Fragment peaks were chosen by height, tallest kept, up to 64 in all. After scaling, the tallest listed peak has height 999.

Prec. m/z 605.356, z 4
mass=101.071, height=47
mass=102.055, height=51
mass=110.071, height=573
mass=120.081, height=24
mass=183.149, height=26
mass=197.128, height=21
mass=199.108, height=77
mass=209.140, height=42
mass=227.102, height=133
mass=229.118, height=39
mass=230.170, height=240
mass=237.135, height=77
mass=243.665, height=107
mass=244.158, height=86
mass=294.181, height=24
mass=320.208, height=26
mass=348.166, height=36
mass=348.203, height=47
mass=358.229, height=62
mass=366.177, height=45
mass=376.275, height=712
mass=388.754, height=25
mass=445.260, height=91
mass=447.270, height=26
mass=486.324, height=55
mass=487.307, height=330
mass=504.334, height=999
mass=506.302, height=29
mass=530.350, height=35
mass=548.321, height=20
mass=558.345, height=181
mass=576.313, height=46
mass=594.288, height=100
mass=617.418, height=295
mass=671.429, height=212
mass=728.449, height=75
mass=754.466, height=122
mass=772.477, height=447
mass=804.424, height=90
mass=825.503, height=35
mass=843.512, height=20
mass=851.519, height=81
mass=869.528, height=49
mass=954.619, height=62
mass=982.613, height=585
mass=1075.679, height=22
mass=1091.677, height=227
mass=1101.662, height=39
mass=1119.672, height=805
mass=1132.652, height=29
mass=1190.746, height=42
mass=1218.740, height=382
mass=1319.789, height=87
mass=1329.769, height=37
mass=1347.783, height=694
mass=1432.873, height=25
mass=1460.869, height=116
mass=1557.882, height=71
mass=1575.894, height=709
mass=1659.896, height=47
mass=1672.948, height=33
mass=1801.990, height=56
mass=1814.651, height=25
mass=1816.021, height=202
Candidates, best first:
1. (tmt)-QSLLTPLHVEIDPEIQK(tmt) (99%)
PTMs: a TMT 6/10/11-plex tag on the N-terminus and a TMT 6/10/11-plex tag on K17
Monoisotopic mass: 2417.3936 Da
Matched intensity: 92%
Observed mass: 2417.395 Da
Order taken from the database: none
Fragment annotation: 101.071 Q immonium; 102.055 E immonium; 110.071 H immonium; 199.108 internal TP; 209.140 internal HV-CO; 227.102 internal PE; 229.118 internal VE; 230.170 intact tag; 237.135 internal HV; 244.158 y2-NH3²⁺; 348.166 internal HVE-H2O; 348.203 internal PLH; 358.229 b1; 366.177 internal HVE; 376.275 y1; 445.260 b2; 447.270 internal PLHV; 486.324 y2-H2O; 487.307 y2-NH3; 504.334 y2; 530.350 a3; 558.345 b3; 576.313 internal PLHVE; 617.418 y3; 671.429 b4; 728.449 y4-H2O; 754.466 b5-H2O; 772.477 b5; 825.503 y5-H2O; 843.512 y5; 851.519 b6-H2O; 869.528 b6; 954.619 a7; 982.613 b7; 1091.677 a8; 1101.662 b8-H2O; 1119.672 b8; 1190.746 a9; 1218.740 b9; 1319.789 a10; 1329.769 b10-H2O; 1347.783 b10; 1432.873 a11; 1460.869 b11; 1557.882 b12-H2O; 1575.894 b12; 1672.948 b13; 1801.990 b14

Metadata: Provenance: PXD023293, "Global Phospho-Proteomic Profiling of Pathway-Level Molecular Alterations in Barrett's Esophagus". The specimen is from Homo sapiens. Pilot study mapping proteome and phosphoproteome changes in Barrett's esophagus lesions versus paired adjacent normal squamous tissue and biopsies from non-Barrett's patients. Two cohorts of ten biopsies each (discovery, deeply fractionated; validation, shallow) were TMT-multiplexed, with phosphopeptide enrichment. Conditions of this sample: material: esophageal biopsy; multiplexed: Barrett's esophagus, paired adjacent normal and non-Barrett's control biopsies. For digestion, trypsin was used. MS used: Q Exactive HF-X. Where isotope peaks gave a fragment's charge, it was converted to its singly charged m/z.